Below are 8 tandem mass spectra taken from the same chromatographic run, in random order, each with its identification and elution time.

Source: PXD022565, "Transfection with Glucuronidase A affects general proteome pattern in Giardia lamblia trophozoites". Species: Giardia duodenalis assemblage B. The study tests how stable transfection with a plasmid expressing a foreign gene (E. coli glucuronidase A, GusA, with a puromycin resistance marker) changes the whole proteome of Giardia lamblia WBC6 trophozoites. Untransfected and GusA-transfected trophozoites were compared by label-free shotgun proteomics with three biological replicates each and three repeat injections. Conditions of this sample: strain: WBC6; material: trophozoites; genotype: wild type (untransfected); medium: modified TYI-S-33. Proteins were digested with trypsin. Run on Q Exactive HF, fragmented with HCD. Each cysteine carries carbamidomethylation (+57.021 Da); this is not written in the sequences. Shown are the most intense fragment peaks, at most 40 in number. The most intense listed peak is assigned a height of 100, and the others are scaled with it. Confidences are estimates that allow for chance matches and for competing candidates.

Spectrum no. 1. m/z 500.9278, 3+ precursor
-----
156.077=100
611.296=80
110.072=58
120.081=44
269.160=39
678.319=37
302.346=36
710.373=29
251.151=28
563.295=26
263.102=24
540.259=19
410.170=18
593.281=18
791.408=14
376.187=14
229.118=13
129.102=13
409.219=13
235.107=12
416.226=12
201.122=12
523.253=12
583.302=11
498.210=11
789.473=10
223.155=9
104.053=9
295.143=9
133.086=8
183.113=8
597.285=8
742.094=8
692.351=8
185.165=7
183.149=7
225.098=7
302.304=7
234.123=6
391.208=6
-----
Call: LHSAMAVLDFFLH
Assignment confidence: firm, 99%
Marked peaks: 104.053 (imm M) | 110.072 (imm H) | 120.081 (imm F) | 156.077 (y1) | 201.122 (LD-28 internal) | 223.155 (a2) | 225.098 (HS internal) | 229.118 (LD internal) | 235.107 (DF-28 internal) | 251.151 (b2) | 263.102 (DF internal) | 269.160 (y2) | 295.143 (FF internal) | 376.187 (LDF internal) | 391.208 (b4-18) | 409.219 (b4) | 410.170 (DFF internal) | 416.226 (y3) | 523.253 (LDFF internal) | 540.259 (b5) | 563.295 (y4) | 583.302 (a6) | 593.281 (b6-18) | 611.296 (b6) | 678.319 (y5) | 692.351 (b7-18) | 791.408 (y6)
tR = 60.6 min

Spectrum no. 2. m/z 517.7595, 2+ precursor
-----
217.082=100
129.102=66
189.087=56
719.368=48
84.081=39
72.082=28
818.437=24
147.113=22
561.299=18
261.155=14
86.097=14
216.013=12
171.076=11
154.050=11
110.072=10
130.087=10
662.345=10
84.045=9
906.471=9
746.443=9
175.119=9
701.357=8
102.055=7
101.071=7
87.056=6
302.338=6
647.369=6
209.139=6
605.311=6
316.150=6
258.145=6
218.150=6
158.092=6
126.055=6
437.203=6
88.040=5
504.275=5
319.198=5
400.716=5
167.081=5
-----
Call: SEVGTGGSVNK
Assignment confidence: firm, 99%
Marked peaks: 72.082 (imm V) | 84.045 (imm E-18) | 84.081 (imm K-17) | 87.056 (imm N) | 102.055 (imm E) | 129.102 (y1-18) | 130.087 (y1-17) | 147.113 (y1) | 189.087 (a2) | 217.082 (b2) | 258.145 (VGT internal) | 261.155 (y2) | 316.150 (b3) | 400.716 (y9-18(2+)) | 504.275 (y5) | 561.299 (y6) | 662.345 (y7) | 701.357 (y8-18) | 719.368 (y8) | 818.437 (y9)
tR = 12.3 min

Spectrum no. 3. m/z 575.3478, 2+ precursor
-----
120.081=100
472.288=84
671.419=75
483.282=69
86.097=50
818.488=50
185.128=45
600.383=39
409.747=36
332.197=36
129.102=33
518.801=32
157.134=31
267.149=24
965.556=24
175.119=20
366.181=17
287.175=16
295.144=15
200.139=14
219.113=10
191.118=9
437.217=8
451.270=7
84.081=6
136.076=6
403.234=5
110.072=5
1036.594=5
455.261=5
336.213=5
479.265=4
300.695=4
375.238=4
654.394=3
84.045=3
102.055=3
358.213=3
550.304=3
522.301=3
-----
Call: LAFFAKPSLR
Assignment confidence: good, 90%
Marked peaks: 84.081 (imm K-17) | 86.097 (imm L/I) | 120.081 (imm F) | 157.134 (a2) | 175.119 (y1) | 185.128 (b2) | 191.118 (AF-28 internal) | 200.139 (AK internal) | 219.113 (AF internal) | 267.149 (FF-28 internal) | 295.144 (FF internal) | 300.695 (y5(2+)) | 332.197 (b3) | 336.213 (y6(2+)) | 366.181 (AFF internal) | 375.238 (y3) | 409.747 (y7(2+)) | 437.217 (AFFA internal) | 451.270 (a4) | 455.261 (y4-17) | 472.288 (y4) | 479.265 (b4) | 483.282 (y8(2+)) | 518.801 (y9(2+)) | 550.304 (b5) | 600.383 (y5) | 654.394 (y6-17) | 671.419 (y6) | 818.488 (y7) | 965.556 (y8) | 1036.594 (y9)
tR = 46.7 min

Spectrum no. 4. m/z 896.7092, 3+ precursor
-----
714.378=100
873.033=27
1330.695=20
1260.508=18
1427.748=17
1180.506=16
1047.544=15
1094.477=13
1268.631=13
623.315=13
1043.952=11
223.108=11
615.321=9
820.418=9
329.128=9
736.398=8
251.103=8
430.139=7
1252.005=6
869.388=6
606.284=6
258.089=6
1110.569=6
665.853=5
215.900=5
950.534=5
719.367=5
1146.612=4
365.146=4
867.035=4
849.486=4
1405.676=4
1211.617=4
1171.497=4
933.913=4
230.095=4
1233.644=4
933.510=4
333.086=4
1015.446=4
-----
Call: APCGDTGYECGDHGTCTLIGEVYR
Assignment confidence: firm, 99%
Marked peaks: 329.128 (b3) | 333.086 (CGD internal) | 430.139 (PCGD internal) | 606.284 (y5-17) | 623.315 (y5) | 719.367 (y6-17) | 736.398 (y6) | 849.486 (y7) | 869.388 (y15(2+)) | 873.033 (y23(3+)) | 933.510 (y8-17) | 933.913 (y16(2+)) | 950.534 (y8) | 1015.446 (y17(2+)) | 1043.952 (y18(2+)) | 1094.477 (y19(2+)) | 1110.569 (y9) | 1171.497 (y21-18(2+)) | 1180.506 (y21(2+)) | 1211.617 (y10) | 1252.005 (y22-17(2+)) | 1260.508 (y22(2+)) | 1268.631 (y11) | 1405.676 (y12)
tR = 36.7 min

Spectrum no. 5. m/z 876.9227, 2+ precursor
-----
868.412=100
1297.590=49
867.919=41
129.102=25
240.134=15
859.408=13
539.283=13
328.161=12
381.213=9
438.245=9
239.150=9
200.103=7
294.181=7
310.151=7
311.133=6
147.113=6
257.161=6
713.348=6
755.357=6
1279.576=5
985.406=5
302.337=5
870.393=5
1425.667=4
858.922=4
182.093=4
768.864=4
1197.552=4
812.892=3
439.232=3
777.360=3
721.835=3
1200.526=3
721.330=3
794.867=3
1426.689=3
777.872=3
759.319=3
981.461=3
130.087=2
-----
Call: QAQKPSKDDTDSASFK
Assignment confidence: firm, 99%
Marked peaks: 129.102 (y1-18) | 130.087 (y1-17) | 147.113 (y1) | 182.093 (b2-18) | 200.103 (b2) | 257.161 (QK internal) | 294.181 (y2) | 310.151 (b3-18) | 311.133 (b3-17) | 328.161 (b3) | 381.213 (y3) | 438.245 (b4-18) | 439.232 (b4-17) | 539.283 (y5) | 713.348 (y13(2+)) | 721.330 (b14-18(2+)) | 721.835 (b14-18(2+) 13C) | 755.357 (y7) | 768.864 (y14-17(2+)) | 794.867 (b15-18(2+)) | 812.892 (y15(2+)) | 867.919 (p-18(2+)) | 868.412 (p-17(2+)) | 870.393 (y8) | 981.461 (b9-17) | 985.406 (y9) | 1200.526 (y11) | 1279.576 (y12-18) | 1297.590 (y12) | 1425.667 (y13)
tR = 13.0 min

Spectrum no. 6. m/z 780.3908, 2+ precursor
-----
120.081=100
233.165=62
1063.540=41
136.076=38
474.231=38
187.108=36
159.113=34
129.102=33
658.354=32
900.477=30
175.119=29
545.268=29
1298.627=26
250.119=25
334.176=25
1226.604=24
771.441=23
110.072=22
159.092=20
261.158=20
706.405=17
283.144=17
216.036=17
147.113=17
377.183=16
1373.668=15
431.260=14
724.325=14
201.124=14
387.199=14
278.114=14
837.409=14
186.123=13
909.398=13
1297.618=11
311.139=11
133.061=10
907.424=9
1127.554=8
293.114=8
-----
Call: SVFYYEILASPDR
Assignment confidence: firm, 99%
Marked peaks: 120.081 (imm F) | 136.076 (imm Y) | 159.113 (a2) | 175.119 (y1) | 187.108 (b2) | 283.144 (FY-28 internal) | 293.114 (YE internal) | 311.139 (FY internal) | 334.176 (b3) | 387.199 (y3) | 474.231 (y4) | 545.268 (y5) | 658.354 (y6) | 771.441 (y7) | 900.477 (y8) | 1063.540 (y9) | 1226.604 (y10) | 1373.668 (y11)
tR = 46.5 min

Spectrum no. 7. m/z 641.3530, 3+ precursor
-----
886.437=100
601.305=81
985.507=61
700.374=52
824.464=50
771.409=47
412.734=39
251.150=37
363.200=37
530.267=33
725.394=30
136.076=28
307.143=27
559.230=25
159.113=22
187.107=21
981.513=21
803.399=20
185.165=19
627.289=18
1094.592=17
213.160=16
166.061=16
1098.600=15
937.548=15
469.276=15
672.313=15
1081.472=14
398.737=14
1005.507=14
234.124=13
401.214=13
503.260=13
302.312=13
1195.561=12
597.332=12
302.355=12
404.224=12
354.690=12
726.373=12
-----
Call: TGKNPVQVLVDAVANSGPR
Assignment confidence: firm, 99%
Marked peaks: 185.165 (VL-28 internal) | 213.160 (VL internal) | 354.690 (b7-17(2+)) | 363.200 (b7(2+)) | 401.214 (b4) | 404.224 (b8-17(2+)) | 412.734 (b8(2+)) | 469.276 (b9(2+)) | 530.267 (y5) | 597.332 (b6) | 601.305 (y6) | 700.374 (y7) | 725.394 (b7) | 771.409 (y8) | 824.464 (b8) | 886.437 (y9) | 937.548 (b9) | 985.507 (y10)
tR = 52.2 min

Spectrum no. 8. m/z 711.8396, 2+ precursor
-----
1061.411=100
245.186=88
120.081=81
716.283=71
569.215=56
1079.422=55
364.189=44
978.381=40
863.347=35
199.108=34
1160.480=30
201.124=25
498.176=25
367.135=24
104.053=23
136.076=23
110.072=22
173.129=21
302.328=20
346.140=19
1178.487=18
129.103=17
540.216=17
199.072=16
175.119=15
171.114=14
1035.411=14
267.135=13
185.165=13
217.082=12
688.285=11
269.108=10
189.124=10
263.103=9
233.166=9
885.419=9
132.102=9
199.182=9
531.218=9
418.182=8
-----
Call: NDHMAFFDTVIL
Assignment confidence: firm, 99%
Marked peaks: 104.053 (imm M) | 110.072 (imm H) | 120.081 (imm F) | 132.102 (y1) | 173.129 (TV-28 internal) | 199.072 (DT-18 internal) | 201.124 (TV internal) | 217.082 (DT internal) | 245.186 (y2) | 263.103 (FD internal) | 269.108 (HM internal) | 367.135 (b3) | 498.176 (b4) | 531.218 (b9-18(2+)) | 540.216 (b9(2+)) | 569.215 (b5) | 688.285 (a6) | 716.283 (b6) | 863.347 (b7) | 978.381 (b8) | 1061.411 (b9-18) | 1079.422 (b9) | 1160.480 (b10-18) | 1178.487 (b10)
tR = 55.6 min